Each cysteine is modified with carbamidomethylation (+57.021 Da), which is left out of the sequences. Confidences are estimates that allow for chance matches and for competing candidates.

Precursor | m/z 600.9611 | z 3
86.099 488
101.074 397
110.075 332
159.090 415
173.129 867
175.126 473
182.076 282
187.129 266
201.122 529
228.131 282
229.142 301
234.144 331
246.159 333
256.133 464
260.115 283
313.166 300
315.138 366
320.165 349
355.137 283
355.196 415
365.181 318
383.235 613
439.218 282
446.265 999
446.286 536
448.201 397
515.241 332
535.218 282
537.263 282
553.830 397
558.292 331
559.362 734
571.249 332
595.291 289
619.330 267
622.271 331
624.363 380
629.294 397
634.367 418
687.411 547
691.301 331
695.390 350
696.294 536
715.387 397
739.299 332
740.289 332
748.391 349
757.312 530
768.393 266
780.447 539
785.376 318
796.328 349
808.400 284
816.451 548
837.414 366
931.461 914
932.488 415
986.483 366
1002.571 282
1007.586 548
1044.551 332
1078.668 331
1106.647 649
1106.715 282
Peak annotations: 159.090: Imm-W, 246.159: y2, 446.265: y4, 559.362: y5, 571.249: b5, 595.291: precursor-NH3^3+, 687.411: y6, 739.299: b6-H2O, 740.289: b6-NH3, 757.312: b6, 816.451: y7, 931.461: y8, 1044.551: y9
Leading candidate: QAQDQWLDEQLSIAR
Reliability: very strong, 99%
Other contenders: nothing close
Chemical formula: C77H121N23O27; Error: -10.4 ppm; Intensity explained: 25%; Cleavages seen: 8 of 14; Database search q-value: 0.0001; Source protein: Serine/threonine-protein phosphatase CPPED1 (CPPED1, Q9BRF8); Position in protein: 179-193; Taxon: Homo sapiens; Measured neutral mass: 1799.861 Da; Stretches of unproven order: Q1-Q5, S12-I13, A14-R15

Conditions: Biological source: Homo sapiens. Sample conditions: strain: 201B7 induced pluripotent stem cell line (passage 32); material: cell lysate tryptic digest. Proteins were subjected to digestion with trypsin. Measurements were performed with TripleTOF 5600 as the instrument.